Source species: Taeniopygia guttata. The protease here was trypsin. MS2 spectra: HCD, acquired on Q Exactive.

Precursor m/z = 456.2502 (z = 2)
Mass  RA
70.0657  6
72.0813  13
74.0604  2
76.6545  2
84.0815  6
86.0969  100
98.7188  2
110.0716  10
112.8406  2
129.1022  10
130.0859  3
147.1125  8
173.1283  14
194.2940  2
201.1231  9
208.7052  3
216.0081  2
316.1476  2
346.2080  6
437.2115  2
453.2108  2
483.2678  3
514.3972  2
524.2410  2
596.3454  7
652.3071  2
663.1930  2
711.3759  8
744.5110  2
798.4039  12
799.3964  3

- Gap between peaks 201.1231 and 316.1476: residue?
  That is a gap of 115.0245, so it matches aspartate (D) (residue mass 115.0269).

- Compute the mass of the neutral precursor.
  By the relation M = (m/z − 1.00728) × 2, M is 910.486 Da.

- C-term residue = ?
  Lysine, i.e. K.

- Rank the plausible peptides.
  LSDLHAQK
Posterior probability: 99%
Also possible: n/a

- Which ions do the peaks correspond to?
  147.1125: y1 +K
346.2080: y3 +AQ
483.2678: y4 +H
596.3454: y5 +L
711.3759: y6 +D
798.4039: y7 +S
201.1231: b2 +LS
316.1476: b3 +D
129.1022: y1-H2O
130.0859: y1-NH3
173.1283: a2
437.2115: DLHA internal
453.2108: SDLH internal
84.0815: imm K-NH3
86.0969: imm L/I
110.0716: imm H

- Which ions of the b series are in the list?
  b2 and b3.